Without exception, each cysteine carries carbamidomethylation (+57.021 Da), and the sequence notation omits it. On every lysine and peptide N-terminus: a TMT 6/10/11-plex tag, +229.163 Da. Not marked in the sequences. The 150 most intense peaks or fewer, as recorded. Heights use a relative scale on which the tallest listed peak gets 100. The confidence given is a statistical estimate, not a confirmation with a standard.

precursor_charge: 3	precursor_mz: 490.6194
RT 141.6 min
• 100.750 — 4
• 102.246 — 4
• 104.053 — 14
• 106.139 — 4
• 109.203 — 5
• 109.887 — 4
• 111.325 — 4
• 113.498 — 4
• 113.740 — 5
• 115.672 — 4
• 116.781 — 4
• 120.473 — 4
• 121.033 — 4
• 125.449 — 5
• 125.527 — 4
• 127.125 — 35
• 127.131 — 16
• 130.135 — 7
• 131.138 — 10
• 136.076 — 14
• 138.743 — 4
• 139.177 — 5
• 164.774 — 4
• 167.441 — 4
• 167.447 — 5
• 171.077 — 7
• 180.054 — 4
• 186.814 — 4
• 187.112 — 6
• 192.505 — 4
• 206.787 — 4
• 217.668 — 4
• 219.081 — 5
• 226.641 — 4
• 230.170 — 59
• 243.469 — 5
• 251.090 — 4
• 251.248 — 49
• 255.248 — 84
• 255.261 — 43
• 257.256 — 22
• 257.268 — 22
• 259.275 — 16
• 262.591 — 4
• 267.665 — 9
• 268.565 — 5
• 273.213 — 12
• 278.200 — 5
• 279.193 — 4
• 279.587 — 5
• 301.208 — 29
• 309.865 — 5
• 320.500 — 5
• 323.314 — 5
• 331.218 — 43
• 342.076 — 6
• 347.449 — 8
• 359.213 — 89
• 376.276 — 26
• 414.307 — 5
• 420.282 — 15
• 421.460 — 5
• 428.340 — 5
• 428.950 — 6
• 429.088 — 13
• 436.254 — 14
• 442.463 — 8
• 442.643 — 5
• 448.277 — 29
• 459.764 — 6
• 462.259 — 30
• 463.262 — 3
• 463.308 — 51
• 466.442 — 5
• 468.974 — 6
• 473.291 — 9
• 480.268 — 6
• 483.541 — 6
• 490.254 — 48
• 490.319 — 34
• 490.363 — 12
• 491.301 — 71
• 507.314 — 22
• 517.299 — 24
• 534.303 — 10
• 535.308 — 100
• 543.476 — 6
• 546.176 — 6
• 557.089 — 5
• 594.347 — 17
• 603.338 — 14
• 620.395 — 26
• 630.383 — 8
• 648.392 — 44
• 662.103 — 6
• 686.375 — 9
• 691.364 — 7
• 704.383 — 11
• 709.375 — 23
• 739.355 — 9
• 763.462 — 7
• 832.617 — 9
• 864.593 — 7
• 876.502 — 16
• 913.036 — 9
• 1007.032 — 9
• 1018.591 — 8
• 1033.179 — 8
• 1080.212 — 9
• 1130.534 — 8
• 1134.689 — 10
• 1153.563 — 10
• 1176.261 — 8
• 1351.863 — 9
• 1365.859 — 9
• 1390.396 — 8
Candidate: AFSLIDMSK
Estimated confidence: confident
Mass error: -0.1 ppm; Bond coverage: 8 of 8; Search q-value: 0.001; Protein: Formimidoyltransferase-cyclodeaminase (A0A3Q2GP33); Taxon: Cyprinodon variegatus; Neutral mass: 1468.836 Da; Order not shown by the fragments: none
Peaks accounted for: y1 +K (376.276); y2 +S (463.308); y3 +M (594.347); y4 +D (709.375); b1 +A (301.208); b2 +F (448.277); b3 +S (535.308); b4 +L (648.392); b6 +ID (876.502); y4-H2O (691.364); y6-NH3²⁺ (459.764); b3-H2O (517.299); b4-H2O (630.383); a1 (273.213); a2 (420.282); a3 (507.314); a4 (620.395); M immonium (104.053); intact tag (230.170); tag reporter (127.125); tag reporter (127.131); tag reporter (130.135); tag reporter (131.138)

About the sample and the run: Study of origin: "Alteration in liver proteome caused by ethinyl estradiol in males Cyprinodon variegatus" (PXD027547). The sample material stems from Cyprinodon variegatus. Experimental condition: run type: fraction series; material: liver; sex: male; TMT mix: 5 ethinyl estradiol 100 ng/L pools and 5 solvent control (DMSO) pools; time: 7 days exposure. The proteins underwent trypsin digestion. The mass spectrometer used for acquisition was LTQ Orbitrap Elite.